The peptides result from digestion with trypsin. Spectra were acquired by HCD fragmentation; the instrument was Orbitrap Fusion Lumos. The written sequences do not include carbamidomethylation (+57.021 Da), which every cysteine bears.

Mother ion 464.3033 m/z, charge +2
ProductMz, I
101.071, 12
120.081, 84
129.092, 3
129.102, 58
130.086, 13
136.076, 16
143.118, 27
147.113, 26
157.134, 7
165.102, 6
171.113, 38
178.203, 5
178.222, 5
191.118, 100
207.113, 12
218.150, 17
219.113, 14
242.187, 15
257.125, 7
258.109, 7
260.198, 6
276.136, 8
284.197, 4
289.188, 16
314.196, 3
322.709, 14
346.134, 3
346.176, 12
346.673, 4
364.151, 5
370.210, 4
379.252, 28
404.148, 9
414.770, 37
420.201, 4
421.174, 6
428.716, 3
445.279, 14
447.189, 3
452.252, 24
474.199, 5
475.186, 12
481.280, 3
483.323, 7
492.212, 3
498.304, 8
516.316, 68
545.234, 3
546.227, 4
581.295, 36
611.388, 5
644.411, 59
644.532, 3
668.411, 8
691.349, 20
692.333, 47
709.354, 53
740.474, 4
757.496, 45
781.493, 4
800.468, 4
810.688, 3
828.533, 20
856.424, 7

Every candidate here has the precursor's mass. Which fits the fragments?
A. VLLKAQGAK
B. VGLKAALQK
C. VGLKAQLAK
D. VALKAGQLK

Answer: D
How many b and y ions match? 5 for A, 4 for B, 5 for C and 14 for D.

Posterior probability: 0.99
Matched peaks:
immonium Q	101.071
y(1)-H2O	129.102
y(1)-NH3	130.086
a(2)	143.118
y(1)	147.113
b(2)	171.113
y(2)-H2O	242.187
internal AGQ	257.125
y(2)	260.198
b(3)	284.197
y(6)-NH3^2+	314.196
y(6)^2+	322.709
internal AGQL	370.210
y(7)^2+	379.252
y(8)^2+	414.770
y(4)	445.279
y(5)	516.316
y(6)	644.411
b(7)	668.411
y(7)-NH3	740.474
y(7)	757.496
b(8)	781.493
y(8)	828.533